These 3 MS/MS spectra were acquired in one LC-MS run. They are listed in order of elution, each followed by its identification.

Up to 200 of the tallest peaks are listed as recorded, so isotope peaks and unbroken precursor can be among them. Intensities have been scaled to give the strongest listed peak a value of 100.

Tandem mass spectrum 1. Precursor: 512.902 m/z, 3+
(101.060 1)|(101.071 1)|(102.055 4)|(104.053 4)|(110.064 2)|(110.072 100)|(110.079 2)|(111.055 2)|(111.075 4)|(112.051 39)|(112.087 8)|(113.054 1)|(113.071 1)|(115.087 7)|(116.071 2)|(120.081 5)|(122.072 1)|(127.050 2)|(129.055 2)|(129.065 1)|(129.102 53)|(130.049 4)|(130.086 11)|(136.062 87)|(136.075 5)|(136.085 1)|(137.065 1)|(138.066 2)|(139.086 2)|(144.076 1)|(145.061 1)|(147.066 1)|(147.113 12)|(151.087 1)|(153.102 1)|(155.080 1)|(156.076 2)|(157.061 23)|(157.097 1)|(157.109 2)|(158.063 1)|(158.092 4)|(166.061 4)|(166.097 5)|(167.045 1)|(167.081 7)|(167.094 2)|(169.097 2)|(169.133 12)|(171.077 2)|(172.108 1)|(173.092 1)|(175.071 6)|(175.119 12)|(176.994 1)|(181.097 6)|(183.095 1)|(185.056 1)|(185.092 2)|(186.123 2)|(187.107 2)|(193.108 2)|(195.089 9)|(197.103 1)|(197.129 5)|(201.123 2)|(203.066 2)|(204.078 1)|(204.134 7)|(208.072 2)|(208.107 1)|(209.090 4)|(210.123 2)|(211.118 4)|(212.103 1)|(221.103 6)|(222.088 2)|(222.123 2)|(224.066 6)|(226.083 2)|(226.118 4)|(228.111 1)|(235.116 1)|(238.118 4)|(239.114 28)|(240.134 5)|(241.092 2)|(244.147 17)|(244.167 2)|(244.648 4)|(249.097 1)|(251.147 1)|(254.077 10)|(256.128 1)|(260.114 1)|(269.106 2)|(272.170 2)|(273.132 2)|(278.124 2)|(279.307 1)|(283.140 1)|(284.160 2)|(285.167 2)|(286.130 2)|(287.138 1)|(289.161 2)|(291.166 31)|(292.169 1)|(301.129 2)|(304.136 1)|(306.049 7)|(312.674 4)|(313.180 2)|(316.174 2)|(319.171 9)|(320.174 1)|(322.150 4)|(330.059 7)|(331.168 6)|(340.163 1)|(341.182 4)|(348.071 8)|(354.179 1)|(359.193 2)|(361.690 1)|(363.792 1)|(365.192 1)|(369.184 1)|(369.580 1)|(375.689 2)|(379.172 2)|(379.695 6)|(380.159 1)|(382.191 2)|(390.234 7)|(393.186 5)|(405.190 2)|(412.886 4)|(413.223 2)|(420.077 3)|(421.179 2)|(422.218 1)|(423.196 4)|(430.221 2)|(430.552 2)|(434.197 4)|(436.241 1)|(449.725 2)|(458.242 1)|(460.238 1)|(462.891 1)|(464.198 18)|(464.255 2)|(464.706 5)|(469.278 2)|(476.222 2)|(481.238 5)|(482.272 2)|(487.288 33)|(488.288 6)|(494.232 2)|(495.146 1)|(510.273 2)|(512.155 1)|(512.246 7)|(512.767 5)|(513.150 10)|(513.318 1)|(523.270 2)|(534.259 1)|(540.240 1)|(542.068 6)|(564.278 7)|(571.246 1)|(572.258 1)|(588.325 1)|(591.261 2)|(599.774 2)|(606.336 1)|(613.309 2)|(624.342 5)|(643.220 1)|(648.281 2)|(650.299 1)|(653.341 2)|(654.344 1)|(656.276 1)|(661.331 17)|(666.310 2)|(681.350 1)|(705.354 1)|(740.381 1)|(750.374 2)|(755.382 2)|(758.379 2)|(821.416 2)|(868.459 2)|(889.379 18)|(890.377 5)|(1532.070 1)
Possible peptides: {"DSS[Phospho]GNKIMHPVSGK": 0.90, "DS[Phospho]SGNKIMHPVSGK": 0.10}
Same sequence; the site is what is uncertain.
Molecular formula: C60H102N19O24PS | Share of listed intensity explained: 33% | Species: Homo sapiens | Neutral mass: 1535.684 Da
Identified fragments (first sequence): H immonium at 110.072, y1-H2O at 129.102, y5 at 487.288, y3 at 291.166, y5²⁺ at 244.147, y1 at 147.113, y1-NH3 at 130.086, y2 at 204.134, y4 at 390.234, a2 at 175.071, y5 isotope at 488.288, y6 at 624.342, int(PVSG) at 341.182, H immonium isotope at 111.075, y6²⁺ at 312.674, y5²⁺ isotope at 244.648, M immonium at 104.053, y7 at 755.382, y8 at 868.459, int(PVS) at 284.160, y2-H2O at 186.123, b2 at 203.066, y2-NH3 at 187.107, b6-H3PO4²⁺ at 286.130, y5-H2O at 469.278, int(IMH) at 382.191, y6-H2O at 606.336, b2-H2O at 185.056, y3 isotope at 292.169, b6-H3PO4 at 571.246

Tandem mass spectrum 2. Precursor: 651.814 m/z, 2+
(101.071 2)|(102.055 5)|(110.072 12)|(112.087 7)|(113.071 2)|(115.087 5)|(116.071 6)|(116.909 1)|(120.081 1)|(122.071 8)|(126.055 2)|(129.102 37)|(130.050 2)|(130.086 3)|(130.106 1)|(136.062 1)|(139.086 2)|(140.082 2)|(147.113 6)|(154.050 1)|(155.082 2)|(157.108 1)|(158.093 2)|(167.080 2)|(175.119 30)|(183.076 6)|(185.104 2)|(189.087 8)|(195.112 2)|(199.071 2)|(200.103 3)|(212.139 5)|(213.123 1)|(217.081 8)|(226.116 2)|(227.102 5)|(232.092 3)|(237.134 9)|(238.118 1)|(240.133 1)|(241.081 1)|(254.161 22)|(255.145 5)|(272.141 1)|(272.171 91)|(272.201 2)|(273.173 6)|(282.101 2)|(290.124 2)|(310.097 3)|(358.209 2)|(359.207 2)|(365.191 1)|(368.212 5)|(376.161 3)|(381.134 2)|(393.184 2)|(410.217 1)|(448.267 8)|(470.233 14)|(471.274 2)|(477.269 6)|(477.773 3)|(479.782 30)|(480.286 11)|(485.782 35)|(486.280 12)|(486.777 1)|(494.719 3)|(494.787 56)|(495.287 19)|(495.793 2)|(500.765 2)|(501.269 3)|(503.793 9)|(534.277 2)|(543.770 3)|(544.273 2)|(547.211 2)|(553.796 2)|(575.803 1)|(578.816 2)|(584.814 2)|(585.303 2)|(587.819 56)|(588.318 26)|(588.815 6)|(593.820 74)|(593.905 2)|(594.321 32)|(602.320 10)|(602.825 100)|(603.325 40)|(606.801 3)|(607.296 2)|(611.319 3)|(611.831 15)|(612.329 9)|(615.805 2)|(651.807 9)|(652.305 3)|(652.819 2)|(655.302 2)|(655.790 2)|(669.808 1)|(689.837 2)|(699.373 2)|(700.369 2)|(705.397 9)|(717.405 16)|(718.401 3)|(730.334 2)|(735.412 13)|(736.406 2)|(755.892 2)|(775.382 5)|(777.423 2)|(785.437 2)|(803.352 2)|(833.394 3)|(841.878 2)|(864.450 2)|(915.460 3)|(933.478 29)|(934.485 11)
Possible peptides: {"SEPRPPISS[Phospho]PR": 0.98}
Molecular formula: C52H88N17O20P | Share of listed intensity explained: 47% | Species: Homo sapiens | Neutral mass: 1301.613 Da
Identified fragments: prec-H3PO4²⁺ at 602.825, y2 at 272.171, y9-H3PO4²⁺ at 494.787, prec-H3PO4²⁺ isotope at 603.325, y1 at 175.119, b9-H3PO4 at 933.478, y2-H2O at 254.161, y9-H3PO4²⁺ isotope at 495.287, b4 at 470.233, y7-H3PO4 at 735.412, b9-H3PO4 isotope at 934.485, prec²⁺ at 651.807, a2 at 189.087, int(PRPP) at 448.267, b2 at 217.081, R-NH3 immonium at 112.087, y2 isotope at 273.173, y2-NH3 at 255.145, int(EP) at 227.102, E immonium at 102.055, y7-H3PO4²⁺ at 368.212, prec²⁺ isotope at 652.305, y9²⁺ at 543.770, y7 at 833.394, y1-NH3 at 158.093, y9²⁺ isotope at 544.273, int(PP) at 195.112, b7 at 777.423, b2-H2O at 199.071, b8 at 864.450, y1-H2O at 157.108

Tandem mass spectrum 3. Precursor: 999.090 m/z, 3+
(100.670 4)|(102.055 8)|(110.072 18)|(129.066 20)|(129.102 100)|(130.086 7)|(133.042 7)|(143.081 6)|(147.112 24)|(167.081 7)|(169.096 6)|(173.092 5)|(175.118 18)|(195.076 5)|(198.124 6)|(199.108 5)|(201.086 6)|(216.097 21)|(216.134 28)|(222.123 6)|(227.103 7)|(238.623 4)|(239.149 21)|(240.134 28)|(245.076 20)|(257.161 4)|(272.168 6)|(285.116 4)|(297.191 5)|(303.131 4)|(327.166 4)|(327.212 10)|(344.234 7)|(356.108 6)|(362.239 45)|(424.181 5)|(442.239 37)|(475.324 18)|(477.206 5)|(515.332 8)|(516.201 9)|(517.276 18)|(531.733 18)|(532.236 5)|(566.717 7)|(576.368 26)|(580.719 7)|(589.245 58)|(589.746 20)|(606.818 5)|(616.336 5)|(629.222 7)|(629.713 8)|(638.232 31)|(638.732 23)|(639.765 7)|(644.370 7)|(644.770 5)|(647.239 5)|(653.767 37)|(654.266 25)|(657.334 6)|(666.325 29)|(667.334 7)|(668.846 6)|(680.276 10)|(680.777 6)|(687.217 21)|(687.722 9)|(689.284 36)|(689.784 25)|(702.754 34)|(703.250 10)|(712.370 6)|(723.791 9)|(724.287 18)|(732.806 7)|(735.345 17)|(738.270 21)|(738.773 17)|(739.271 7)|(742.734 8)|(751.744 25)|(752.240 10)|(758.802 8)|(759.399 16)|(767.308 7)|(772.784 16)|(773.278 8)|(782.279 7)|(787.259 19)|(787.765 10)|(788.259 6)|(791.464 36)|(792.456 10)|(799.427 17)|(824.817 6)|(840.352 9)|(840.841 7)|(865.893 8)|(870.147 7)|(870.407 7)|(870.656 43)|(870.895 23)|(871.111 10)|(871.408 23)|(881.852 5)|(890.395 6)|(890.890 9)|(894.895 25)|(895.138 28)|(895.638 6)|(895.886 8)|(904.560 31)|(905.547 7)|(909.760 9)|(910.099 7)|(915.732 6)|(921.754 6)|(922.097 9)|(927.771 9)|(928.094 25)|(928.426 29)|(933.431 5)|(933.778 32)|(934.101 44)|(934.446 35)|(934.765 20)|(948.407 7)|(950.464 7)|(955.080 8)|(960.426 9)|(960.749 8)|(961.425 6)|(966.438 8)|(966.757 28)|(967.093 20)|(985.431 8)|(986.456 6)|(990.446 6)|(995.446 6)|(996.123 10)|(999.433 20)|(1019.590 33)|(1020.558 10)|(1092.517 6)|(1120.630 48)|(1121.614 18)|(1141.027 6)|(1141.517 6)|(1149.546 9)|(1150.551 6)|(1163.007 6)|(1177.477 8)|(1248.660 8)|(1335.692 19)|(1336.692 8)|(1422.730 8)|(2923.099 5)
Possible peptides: {"GLRDSHS[Phospho]S[Phospho]EEDEASSQTDLSQTISKK": 0.90, "GLRDS[Phospho]HSS[Phospho]EEDEASSQTDLSQTISKK": 0.05}
Same sequence; the site is what is uncertain.
Molecular formula: C113H189N35O56P2 | Share of listed intensity explained: 37% | Species: Homo sapiens | Neutral mass: 2994.248 Da
Identified fragments (first sequence): y1-H2O at 129.102, y10 at 1120.630, y3 at 362.239, b4 at 442.239, y7 at 791.464, b12-H3PO4²⁺ at 702.754, y9 at 1019.590, b11-H3PO4²⁺ at 638.232, y8 at 904.560, b6 at 666.325, y5 at 576.368, b12²⁺ at 751.744, y1 at 147.112, b11-H3PO4²⁺ isotope at 638.732, b13-H3PO4²⁺ at 738.270, b11²⁺ at 687.217, b13²⁺ at 787.259, y12 at 1335.692, y4 at 475.324, H immonium at 110.072, b7-H3PO4 at 735.345, b13-H3PO4²⁺ isotope at 738.773, b12-H3PO4²⁺ isotope at 703.250, b12²⁺ isotope at 752.240, b3 at 327.212, b13²⁺ isotope at 787.765, b11²⁺ isotope at 687.722, b9-H3PO4²⁺ at 516.201, y12 isotope at 1336.692, y13 at 1422.730, b12-H2O²⁺ at 742.734, prec-H3PO4³⁺ at 966.438, y11 at 1248.660, E immonium at 102.055, b10²⁺ at 629.713, b13-H3PO4²⁺ 2nd isotope at 739.271, y1-NH3 at 130.086, b10-H3PO4²⁺ at 580.719, y3-H2O at 344.234, b6 isotope at 667.334, y11-NH3²⁺ at 616.336, int(SSQ) at 303.131, int(SSQ-H2O) at 285.116

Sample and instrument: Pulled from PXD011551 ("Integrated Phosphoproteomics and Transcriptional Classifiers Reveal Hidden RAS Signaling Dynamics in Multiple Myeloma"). Source species: Homo sapiens. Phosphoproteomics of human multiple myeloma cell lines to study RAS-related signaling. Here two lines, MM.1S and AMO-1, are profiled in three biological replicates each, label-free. Experimental condition: health: multiple myeloma; strain: AMO-1; extract: phosphopeptide enrichment (Fe3+-IMAC). Cleavage enzyme: trypsin. The mass spectrometer used was Q Exactive Plus, with HCD as the fragmentation method.